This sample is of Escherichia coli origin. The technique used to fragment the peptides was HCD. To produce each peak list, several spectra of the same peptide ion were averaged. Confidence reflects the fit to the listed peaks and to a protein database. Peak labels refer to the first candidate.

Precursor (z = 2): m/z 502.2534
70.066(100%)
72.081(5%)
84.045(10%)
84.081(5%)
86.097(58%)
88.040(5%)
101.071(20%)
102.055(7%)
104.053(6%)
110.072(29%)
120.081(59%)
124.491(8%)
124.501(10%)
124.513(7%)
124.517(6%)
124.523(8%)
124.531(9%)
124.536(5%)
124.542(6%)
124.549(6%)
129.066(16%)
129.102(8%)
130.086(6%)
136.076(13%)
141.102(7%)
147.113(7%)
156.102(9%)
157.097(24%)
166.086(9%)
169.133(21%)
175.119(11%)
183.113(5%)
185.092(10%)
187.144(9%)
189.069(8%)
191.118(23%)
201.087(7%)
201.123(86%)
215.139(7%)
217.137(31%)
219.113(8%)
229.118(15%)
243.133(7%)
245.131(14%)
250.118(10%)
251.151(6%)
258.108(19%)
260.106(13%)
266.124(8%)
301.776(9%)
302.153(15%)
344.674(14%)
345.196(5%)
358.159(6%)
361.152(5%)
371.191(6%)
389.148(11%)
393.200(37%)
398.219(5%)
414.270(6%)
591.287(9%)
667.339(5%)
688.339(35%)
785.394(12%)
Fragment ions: 175.119 -> y1 +R; 591.287 -> y4 +TWE; 688.339 -> y5 +P; 344.674 -> y5++; 785.394 -> y6 +P; 393.200 -> y6++; 219.113 -> b2 +FA; 191.118 -> a2; 70.066 -> imm(P); 84.045 -> imm(E-H2O); 102.055 -> imm(E); 120.081 -> imm(F)
Putative peptide: FAPPTWER
ID confidence: 0.75